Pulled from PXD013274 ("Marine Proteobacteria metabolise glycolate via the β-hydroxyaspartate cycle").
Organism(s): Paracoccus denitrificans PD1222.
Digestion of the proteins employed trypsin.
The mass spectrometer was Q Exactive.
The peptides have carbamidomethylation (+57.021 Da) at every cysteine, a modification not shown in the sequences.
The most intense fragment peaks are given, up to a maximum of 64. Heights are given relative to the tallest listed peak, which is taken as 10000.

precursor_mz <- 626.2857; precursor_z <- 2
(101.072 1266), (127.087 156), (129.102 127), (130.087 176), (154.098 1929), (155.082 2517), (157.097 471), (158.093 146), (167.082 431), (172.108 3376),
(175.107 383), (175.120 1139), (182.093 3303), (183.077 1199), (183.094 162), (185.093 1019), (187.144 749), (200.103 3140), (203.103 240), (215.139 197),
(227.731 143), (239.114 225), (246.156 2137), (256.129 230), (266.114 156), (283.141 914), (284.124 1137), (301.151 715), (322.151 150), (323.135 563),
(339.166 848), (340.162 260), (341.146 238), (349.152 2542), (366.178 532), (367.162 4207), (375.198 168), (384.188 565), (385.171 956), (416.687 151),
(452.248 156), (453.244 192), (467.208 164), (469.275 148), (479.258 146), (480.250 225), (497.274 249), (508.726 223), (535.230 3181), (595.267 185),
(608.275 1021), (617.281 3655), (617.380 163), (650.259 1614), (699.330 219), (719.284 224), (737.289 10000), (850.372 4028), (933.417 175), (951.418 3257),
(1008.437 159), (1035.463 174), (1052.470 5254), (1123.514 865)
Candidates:
* QATTLSDCEAR: 99%
Modified residues: only the fixed ones
Formula: C48H82N16O21S
Share of listed intensity explained: 75%
Bond coverage: 10 of 10
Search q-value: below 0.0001
Protein: Uncharacterized protein (Pden_1882, A1B383)
Observed mass: 1250.557 Da
Order not shown by the fragments: none
Peak labels:
- a1, 101.072
- y1-NH3, 158.093
- a2, 172.108
- TT-CO internal, 175.107
- y1, 175.120
- b2-H2O, 182.093
- b2-NH3, 183.077
- b2-H2O isotope, 183.094
- TT-H2O internal, 185.093
- TL-CO internal, 187.144
- b2, 200.103
- TT internal, 203.103
- TL internal, 215.139
- y2, 246.156
- b3-H2O, 283.141
- b3-NH3, 284.124
- b3, 301.151
- y3, 375.198
- b4-H2O, 384.188
- b4-NH3, 385.171
- y7-H2O++, 416.687
- y8-H2O++, 467.208
- b5-H2O, 497.274
- y4, 535.230
- parent-H2O++, 617.281
- y5, 650.259
- b7-H2O, 699.330
- y6-H2O, 719.284
- y6, 737.289
- y7, 850.372
- y8-H2O, 933.417
- y8, 951.418
- y9, 1052.470
- y10, 1123.514